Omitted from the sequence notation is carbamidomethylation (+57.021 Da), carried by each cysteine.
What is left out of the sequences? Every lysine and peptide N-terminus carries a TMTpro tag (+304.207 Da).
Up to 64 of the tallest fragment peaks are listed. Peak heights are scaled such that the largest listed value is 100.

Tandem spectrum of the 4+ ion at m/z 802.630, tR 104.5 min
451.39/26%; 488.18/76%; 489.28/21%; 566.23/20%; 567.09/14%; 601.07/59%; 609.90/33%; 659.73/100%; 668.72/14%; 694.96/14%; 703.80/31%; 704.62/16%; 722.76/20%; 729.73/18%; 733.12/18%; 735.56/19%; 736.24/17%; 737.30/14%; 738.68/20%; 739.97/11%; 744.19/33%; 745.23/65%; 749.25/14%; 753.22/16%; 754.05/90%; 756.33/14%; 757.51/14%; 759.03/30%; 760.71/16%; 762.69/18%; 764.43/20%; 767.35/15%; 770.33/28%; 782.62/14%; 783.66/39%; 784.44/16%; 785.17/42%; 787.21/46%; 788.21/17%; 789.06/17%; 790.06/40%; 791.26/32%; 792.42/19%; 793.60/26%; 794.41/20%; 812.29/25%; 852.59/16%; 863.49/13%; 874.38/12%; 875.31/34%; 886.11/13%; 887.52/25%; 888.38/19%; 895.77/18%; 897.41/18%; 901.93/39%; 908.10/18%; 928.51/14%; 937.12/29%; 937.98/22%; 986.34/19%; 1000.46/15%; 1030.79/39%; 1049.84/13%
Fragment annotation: y4+ 488.18 | y5+ 601.07 | y14++ 744.19 | y4+ isotope 489.28
Interpretation: LLDLS[Phospho]DSTSVASFPSADETDGNLPESR
Certainty: outside chance, 25%
Could also be: LLDLSDS[Phospho]TSVASFPSADETDGNLPESR [outside chance, 15%]; LLDLSDSTS[Phospho]VASFPSADETDGNLPESR [outside chance, 5%]; LLDLSDST[Phospho]SVASFPSADETDGNLPESR [outside chance, 5%]; another sequence or form [uncertain, 50%]
The site of the modification is ambiguous.
Neutral mass: 3206.491 Da

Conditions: Material from Mus musculus was analysed. Experimental condition: strain: Collaborative Cross strains (mixed in multiplex); material: kidney; treatment: fasted 6 hours; extract: Fe-NTA phosphopeptide enrichment; multiplexed samples: male and female mice of 58 Collaborative Cross strains plus pooled reference. Proteolytic enzyme: trypsin. Fragmentation | CID. The fragment scans are low resolution (about ±0.5 m/z).